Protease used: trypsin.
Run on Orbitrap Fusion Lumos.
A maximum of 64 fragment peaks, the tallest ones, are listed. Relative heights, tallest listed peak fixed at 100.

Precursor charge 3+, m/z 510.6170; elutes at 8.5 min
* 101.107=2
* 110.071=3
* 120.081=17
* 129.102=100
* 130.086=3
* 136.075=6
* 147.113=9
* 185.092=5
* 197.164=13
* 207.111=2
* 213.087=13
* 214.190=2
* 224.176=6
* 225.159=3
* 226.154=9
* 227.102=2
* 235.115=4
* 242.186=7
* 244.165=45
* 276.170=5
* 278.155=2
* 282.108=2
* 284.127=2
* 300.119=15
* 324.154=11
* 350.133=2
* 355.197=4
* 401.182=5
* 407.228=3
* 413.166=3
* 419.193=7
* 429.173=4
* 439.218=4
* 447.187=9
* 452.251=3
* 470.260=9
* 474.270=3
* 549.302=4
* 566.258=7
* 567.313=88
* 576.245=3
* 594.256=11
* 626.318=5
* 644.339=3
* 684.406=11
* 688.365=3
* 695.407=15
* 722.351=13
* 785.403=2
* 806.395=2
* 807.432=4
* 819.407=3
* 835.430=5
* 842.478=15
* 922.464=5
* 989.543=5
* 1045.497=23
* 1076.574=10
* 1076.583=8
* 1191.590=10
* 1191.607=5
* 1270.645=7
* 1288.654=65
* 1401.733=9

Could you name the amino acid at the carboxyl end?
It is lysine (K).

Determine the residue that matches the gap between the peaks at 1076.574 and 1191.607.
Here the gap is 115.033, a match for aspartate (D) with its residue mass of 115.027.

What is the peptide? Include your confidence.
KLPDSFFKPPEPK
Confidence in the match: high

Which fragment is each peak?
a1 (101.107) | immonium F (120.081) | y1-H2O (129.102) | y1-NH3 (130.086) | y1 (147.113) | internal PD-CO (185.092) | internal PD (213.087) | a2 (214.190) | b2-H2O (224.176) | b2-NH3 (225.159) | y2-H2O (226.154) | internal PE (227.102) | b2 (242.186) | y2 (244.165) | internal FK (276.170) | internal PDS-H2O (282.108) | internal PDS (300.119) | internal PPE (324.154) | internal DSF (350.133) | y3-H2O (355.197) | internal PDSF (447.187) | y4-H2O (452.251) | y4 (470.260) | y5-H2O (549.302) | y5 (567.313) | internal PDSFF (594.256) | b6 (688.365) | y6 (695.407) | internal PDSFFK (722.351) | b7 (835.430) | y7 (842.478) | y8 (989.543) | y9 (1076.574) | y10 (1191.607) | y11-H2O (1270.645) | y11 (1288.654) | y12 (1401.733)

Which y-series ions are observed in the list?
y1, y2, y4, y5, y6, y7, y8, y9, y10, y11 and y12.

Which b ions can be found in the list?
b2, b6 and b7.